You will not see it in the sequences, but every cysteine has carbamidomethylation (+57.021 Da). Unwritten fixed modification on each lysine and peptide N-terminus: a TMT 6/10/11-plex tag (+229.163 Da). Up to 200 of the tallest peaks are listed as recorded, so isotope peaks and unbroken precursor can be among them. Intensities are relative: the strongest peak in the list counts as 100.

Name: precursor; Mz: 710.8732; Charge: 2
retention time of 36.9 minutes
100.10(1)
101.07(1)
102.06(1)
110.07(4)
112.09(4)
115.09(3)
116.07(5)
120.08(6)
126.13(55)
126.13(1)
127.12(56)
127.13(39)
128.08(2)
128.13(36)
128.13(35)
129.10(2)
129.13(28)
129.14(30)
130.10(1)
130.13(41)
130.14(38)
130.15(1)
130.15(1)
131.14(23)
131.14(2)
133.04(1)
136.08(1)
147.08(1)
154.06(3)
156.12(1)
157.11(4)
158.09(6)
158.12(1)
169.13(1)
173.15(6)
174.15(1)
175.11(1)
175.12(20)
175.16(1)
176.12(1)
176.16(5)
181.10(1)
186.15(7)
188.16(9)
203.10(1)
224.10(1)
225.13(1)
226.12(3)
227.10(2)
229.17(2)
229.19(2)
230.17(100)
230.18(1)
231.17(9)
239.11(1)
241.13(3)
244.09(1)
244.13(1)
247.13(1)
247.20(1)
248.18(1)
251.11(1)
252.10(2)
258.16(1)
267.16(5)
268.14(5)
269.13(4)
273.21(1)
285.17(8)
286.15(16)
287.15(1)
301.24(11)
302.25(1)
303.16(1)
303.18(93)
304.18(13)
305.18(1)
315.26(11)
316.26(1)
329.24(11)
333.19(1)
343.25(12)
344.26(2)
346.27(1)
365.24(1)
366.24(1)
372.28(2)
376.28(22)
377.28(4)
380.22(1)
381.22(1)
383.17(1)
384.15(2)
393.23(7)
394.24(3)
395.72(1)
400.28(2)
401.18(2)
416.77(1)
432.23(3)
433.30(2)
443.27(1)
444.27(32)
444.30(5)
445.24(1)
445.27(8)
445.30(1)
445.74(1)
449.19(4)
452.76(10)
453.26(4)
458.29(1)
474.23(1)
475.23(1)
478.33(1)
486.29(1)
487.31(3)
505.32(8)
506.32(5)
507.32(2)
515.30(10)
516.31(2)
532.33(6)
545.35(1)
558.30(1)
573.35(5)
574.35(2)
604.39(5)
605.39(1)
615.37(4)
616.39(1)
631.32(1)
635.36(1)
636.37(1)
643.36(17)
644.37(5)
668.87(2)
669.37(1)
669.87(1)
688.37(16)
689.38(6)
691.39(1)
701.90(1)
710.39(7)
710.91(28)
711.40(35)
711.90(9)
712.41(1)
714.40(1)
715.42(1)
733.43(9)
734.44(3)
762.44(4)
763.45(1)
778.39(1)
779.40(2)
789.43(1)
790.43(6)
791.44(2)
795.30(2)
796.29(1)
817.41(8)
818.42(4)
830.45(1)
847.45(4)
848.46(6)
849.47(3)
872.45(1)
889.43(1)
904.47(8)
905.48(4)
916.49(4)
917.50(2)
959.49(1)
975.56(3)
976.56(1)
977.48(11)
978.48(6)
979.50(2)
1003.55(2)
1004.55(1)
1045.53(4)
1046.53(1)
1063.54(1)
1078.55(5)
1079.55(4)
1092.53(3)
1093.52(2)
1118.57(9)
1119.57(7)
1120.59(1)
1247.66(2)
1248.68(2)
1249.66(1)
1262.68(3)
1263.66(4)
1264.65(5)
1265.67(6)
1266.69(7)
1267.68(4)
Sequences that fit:
* VDAQFGGVDQR | 99%
Molecular formula: C58[13C]4H98N17[15N]O20; Theoretical neutral mass: 1419.7309 Da; Explained intensity: 64%; Bonds covered: 10 of 10; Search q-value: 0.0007; Taxon: Mus musculus; Neutral mass: 1419.732 Da
Assigned peaks: 175.12: y1+ +R, 303.18: y2+ +Q, 631.32: y6+, 778.39: y7+ +F, 977.48: y9+ +AQ, 329.24: b1+ +V, 444.27: b2+ +D, 515.30: b3+ +A, 643.36: b4+ +Q, 790.43: b5+ +F, 847.45: b6+ +G, 904.47: b7+ +G, 1003.55: b8+ +V, 1118.57: b9+ +D, 157.11: y1-H2O+, 158.09: y1-NH3+, 285.17: y2-H2O+, 286.15: y2-NH3+, 401.18: y3-NH3+, 301.24: a1+, 487.31: a3+, 615.37: a4+, 762.44: a5+, 101.07: imm Q, 112.09: imm R-NH3, 120.08: imm F, 230.17: tag ion, 126.13: reporter, 126.13: reporter, 127.12: reporter, 127.13: reporter, 128.13: reporter, 128.13: reporter, 129.13: reporter, 129.14: reporter, 130.13: reporter, 130.14: reporter, 130.15: reporter, 130.15: reporter, 131.14: reporter, 131.14: reporter, 176.12: y1+ M+1, 231.17: tag ion M+1, 287.15: y2-NH3+ M+1, 302.25: a1+ M+1, 304.18: y2+ M+1, 305.18: y2+ M+2, 445.27: b2+ M+1, 516.31: b3+ M+1, 644.37: b4+ M+1, 763.45: a5+ M+1, 905.48: b7+ M+1, 978.48: y9+ M+1, 1004.55: b8+ M+1, 1119.57: b9+ M+1

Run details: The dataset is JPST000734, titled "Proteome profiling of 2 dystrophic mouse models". The sample comes from Mus musculus. Enzyme: trypsin. The instrument was Q Exactive, and the fragmentation method was HCD.